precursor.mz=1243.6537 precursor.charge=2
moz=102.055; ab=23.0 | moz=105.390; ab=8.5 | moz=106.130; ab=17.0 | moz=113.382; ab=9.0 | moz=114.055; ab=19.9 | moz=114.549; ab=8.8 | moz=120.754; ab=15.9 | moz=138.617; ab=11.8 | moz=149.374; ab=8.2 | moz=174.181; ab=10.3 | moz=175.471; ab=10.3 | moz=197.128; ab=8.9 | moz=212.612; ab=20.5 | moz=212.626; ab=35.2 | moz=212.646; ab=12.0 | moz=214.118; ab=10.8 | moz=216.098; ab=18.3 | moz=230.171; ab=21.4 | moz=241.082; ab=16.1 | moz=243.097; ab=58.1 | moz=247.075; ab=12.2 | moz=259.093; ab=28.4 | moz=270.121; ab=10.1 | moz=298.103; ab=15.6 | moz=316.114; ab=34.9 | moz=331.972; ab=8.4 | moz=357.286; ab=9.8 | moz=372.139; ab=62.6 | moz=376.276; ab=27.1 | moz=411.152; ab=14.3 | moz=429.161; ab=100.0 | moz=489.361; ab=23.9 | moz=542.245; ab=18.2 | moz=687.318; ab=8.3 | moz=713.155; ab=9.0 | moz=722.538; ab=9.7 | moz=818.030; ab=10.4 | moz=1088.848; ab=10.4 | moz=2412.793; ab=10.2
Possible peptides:
* [Acetyl]-AEEGIAAGGVMDVNTALQEVLK[TMT6plex]	0.90
Modified residues: acetylation on the N-terminus and a TMT 6/10/11-plex tag on K22; Formula: C104[13C]4H181N26[15N]O37S; Calculated monoisotopic mass: 2485.2937 Da; Precursor error: -0.3 ppm; Protein match: Small ribosomal subunit protein eS12 (RPS12, P25398); Position in protein: 2-23; Organism: Homo sapiens; Residues whose order the peaks leave open: A6-V20
Marked peaks:
429.161,b4
372.139,b3
243.097,b2
316.114,int EEG
259.093,int EE
376.276,y1
489.361,y2
102.055,E immonium
230.171,intact tag
114.055,b1
216.098,int NT
542.245,b5
241.082,int EE-H2O
298.103,int EEG-H2O
411.152,b4-H2O
247.075,int MD
214.118,int VN

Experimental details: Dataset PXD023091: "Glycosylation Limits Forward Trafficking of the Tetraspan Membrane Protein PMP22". This sample is of Homo sapiens origin. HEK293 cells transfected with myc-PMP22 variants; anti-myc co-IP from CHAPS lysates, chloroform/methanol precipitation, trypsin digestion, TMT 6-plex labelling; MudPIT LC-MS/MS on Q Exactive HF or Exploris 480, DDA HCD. Conditions of this sample: strain: HEK293; material: cell lysate; treatment: anti-myc co-immunoprecipitation (PMP22 bait); extract: anti-myc immunoprecipitate; method: TMT 6-plex, MudPIT LC-MS/MS. Cleaved with trypsin. Spectra were acquired by HCD fragmentation.